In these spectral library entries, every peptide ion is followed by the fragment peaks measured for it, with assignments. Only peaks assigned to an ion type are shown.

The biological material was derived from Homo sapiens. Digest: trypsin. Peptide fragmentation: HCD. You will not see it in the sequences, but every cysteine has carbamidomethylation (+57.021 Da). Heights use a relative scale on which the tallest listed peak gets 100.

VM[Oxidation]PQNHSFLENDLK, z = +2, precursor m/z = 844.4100
110.072(4) (immonium H)
129.103(10) (y1-H2O)
130.087(8) (y1-NH3)
147.113(15) (y1)
226.119(10) (internal PQ)
247.111(19) (b2)
260.198(25) (y2)
340.162(9) (internal PQN)
489.266(5) (y4)
618.313(4) (y5)
712.846(15) (y12-NH3²⁺)
721.358(100) (y12²⁺)
731.390(5) (y6)
965.499(14) (y8)
1102.544(5) (y9)
1182.526(20) (b10-NH3)
1216.596(10) (y10)
1441.719(30) (y12)
ID confidence: 0.99

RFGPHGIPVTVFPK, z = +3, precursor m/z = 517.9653
110.072(13) (immonium H)
120.081(13) (immonium F)
129.102(12) (y1-H2O)
147.113(10) (y1)
169.133(16) (internal PV-CO)
197.129(10) (internal PV)
226.155(10) (y2-H2O)
244.166(36) (y2)
298.156(43) (b5²⁺)
326.669(100) (b6²⁺)
361.198(14) (b3)
383.211(16) (b7²⁺)
391.234(18) (y3)
394.239(16) (y7²⁺)
397.245(14) (internal PVTV)
458.251(17) (b4)
522.791(17) (b10-H2O²⁺)
544.315(10) (internal PVTVF)
591.349(21) (y5)
652.331(34) (b6)
737.425(29) (a7)
765.416(39) (b7)
787.472(66) (y7)
ID confidence: 0.99

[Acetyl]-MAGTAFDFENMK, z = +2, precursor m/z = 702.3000
120.081(39) (immonium F)
129.103(41) (y1-H2O)
146.064(27) (a1)
147.113(24) (y1)
159.077(13) (internal GT)
174.059(68) (b1)
212.104(59) (internal AGT-H2O)
230.114(22) (internal AGT)
245.096(65) (b2)
278.154(23) (y2)
302.118(46) (b3)
375.172(16) (y3-NH3)
385.155(99) (b4-H2O)
392.197(37) (y3)
403.165(21) (b4)
456.192(71) (b5-H2O)
521.243(14) (y4)
668.309(45) (y5)
783.336(61) (y6)
930.405(100) (y7)
1001.444(43) (y8)
ID confidence: 0.99